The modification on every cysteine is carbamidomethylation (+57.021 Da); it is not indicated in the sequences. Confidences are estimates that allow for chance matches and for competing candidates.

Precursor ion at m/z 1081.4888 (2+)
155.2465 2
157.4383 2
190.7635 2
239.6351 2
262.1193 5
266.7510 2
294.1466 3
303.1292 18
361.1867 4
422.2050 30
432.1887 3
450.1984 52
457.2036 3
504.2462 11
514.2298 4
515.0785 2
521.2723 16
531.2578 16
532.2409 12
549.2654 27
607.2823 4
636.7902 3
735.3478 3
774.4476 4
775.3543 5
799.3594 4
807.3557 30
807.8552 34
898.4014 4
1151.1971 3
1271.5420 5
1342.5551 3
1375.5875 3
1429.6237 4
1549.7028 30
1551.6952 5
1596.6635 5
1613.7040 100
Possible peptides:
- TSNFVPSSANMQYQGQQM[+15.9949]K: 0.99
Modified residues: oxidation on M18
Elemental formula: C90H140N26O32S2
Mass error: +2.9 ppm
Bonds covered: 10 of 18
Organism: Homo sapiens
Order taken from the database: T1-N3, P6-S7, S8-A9, N10-Q12, G15-Q16, M18-K19
Explained peaks:
155.2465 2 unknown
157.4383 2 unknown
190.7635 2 unknown
239.6351 2 unknown
262.1193 5 int. NF
266.7510 2 unknown
294.1466 3 y(2)
303.1292 18 b(3)
361.1867 4 int. NFV
422.2050 30 y(3)
432.1887 3 b(4)-H2O
450.1984 52 b(4)
457.2036 3 int. PSSAN
504.2462 11 unknown
514.2298 4 unknown
515.0785 2 unknown
521.2723 16 a(5)
531.2578 16 b(5)-H2O
532.2409 12 b(5)-NH3
549.2654 27 b(5)
607.2823 4 y(5)
636.7902 3 unknown
735.3478 3 y(6)
774.4476 4 unknown
775.3543 5 y(14)-CH4SO²⁺
799.3594 4 unknown
807.3557 30 y(14)²⁺
807.8552 34 y(14)²⁺ M+1
898.4014 4 y(7)
1151.1971 3 unknown
1271.5420 5 y(10)
1342.5551 3 unknown
1375.5875 3 unknown
1429.6237 4 y(12)
1549.7028 30 y(14)-CH4SO
1551.6952 5 unknown
1596.6635 5 y(14)-NH3
1613.7040 100 y(14)

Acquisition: In terms of species, the sample is from Homo sapiens. Recorded for this sample: strain: U2OS; treatment: hydroxyurea; time: 24 h; extract: His10-SUMO-2 conjugate purification (denaturing). The peptides come from proteins digested with trypsin. Precursors were fragmented using HCD.